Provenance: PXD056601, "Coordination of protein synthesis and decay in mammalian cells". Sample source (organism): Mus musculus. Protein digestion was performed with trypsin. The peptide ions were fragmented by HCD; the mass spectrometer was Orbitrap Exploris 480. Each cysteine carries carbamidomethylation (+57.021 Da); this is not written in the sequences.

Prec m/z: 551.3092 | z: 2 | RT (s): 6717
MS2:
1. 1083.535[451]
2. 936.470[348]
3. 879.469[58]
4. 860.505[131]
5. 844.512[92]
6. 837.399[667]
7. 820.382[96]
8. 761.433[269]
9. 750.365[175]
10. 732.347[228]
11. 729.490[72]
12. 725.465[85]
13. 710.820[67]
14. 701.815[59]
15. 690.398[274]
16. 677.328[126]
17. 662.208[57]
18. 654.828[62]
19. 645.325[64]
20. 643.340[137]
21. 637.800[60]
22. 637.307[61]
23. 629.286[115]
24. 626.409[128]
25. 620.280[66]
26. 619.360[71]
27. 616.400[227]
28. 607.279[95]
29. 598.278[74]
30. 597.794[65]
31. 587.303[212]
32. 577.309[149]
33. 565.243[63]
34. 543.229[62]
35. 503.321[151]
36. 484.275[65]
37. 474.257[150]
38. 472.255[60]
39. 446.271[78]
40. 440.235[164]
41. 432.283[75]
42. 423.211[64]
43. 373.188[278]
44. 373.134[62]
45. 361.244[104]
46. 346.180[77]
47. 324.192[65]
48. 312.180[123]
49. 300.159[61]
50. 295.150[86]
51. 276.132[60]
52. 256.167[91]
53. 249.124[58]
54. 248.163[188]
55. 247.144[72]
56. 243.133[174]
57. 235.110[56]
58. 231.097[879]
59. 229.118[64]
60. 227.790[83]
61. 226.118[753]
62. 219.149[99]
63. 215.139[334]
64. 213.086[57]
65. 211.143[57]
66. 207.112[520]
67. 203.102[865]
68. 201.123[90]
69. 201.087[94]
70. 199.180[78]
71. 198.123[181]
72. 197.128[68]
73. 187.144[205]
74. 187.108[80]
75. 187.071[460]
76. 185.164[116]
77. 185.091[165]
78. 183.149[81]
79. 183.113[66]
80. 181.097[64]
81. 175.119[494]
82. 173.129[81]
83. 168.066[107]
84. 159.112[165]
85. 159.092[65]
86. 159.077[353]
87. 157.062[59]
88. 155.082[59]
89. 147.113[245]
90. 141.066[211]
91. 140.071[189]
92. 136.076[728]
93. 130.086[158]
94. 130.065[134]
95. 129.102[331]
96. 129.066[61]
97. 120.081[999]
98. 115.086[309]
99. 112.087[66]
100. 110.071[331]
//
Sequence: GEADILAALTK
Probability correct: 90%
Elemental formula: C48H84N12O17; Calculated mass: 1100.6077 Da; Mass error: -3.5 ppm; Intensity explained: 14%; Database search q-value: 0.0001; Protein match: Tripartite motif-containing protein 26 (Trim26, Q99PN3); Observed mass: 1100.604 Da
Assigned peaks: 129.10 is y_1-H2O, 130.09 is y_1-NH3, 147.11 is y_1, 159.08 is a_2, 187.07 is b_2, 248.16 is y_2, 361.24 is y_3, 373.13 is b_4, 432.28 is y_4, 503.32 is y_5, 616.40 is y_6, 729.49 is y_7, 844.51 is y_8
Looks chimeric with: TELPQFVSYFQHR/3 at m/z 551.28, with 175.12 is y_1, 231.10 is b_2, 312.18 is y_2, 440.24 is y_3, 587.30 is y_4, 750.37 is y_5, 837.40 is y_6, 936.47 is y_7, 1083.54 is y_8